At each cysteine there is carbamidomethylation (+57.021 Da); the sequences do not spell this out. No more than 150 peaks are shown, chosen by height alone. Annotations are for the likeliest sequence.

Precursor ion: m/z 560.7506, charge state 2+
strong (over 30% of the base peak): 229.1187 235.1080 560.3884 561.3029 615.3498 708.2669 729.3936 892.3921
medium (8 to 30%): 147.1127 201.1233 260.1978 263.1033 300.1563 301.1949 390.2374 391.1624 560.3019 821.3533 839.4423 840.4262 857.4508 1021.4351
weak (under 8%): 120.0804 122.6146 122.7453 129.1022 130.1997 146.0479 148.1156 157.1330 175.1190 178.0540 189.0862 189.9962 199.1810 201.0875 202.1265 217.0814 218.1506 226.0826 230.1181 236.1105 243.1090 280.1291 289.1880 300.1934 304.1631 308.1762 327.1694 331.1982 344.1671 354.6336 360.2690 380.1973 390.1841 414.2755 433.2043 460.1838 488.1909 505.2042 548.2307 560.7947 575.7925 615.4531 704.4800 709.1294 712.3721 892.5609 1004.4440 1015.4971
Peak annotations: [(175.1190, "y1"), (304.1631, "y2"), (433.2043, "y3"), (548.2307, "y4"), (708.2669, "y5"), (354.6336, "y5++"), (821.3533, "y6"), (892.3921, "y7"), (1021.4351, "y8"), (229.1187, "b2"), (300.1563, "b3"), (201.1233, "a2"), (460.1838, "int. ALCD"), (202.1265, "a2 isotope")]
Sequence: VEALCDEER
Estimated probability: 0.99
Modified residues: only the fixed ones; Molecular formula: C44H73N13O19S; Explained intensity: 30%; Backbone bonds with an ion: 8 of 8; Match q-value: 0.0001; Protein: Splicing factor, suppressor of white-apricot homolog (Sfswap, Q3USH5); Organism: Mus musculus; Observed mass: 1119.487 Da; Order not shown by the fragments: none

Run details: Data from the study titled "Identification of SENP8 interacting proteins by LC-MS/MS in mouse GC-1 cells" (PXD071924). Sample source (organism): Mus musculus. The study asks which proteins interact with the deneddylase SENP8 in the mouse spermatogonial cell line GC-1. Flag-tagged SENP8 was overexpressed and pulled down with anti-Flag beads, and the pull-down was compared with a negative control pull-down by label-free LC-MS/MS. The sample: strain: GC-1 spermatogonial cell line; material: cell lysate; genotype: Flag-SENP8 overexpression; extract: anti-Flag immunoprecipitation, in-gel digest. Cleavage enzyme: trypsin. Instrument | Orbitrap Fusion Lumos. Fragment m/z values are singly charged equivalents where a charge could be assigned, and as recorded otherwise.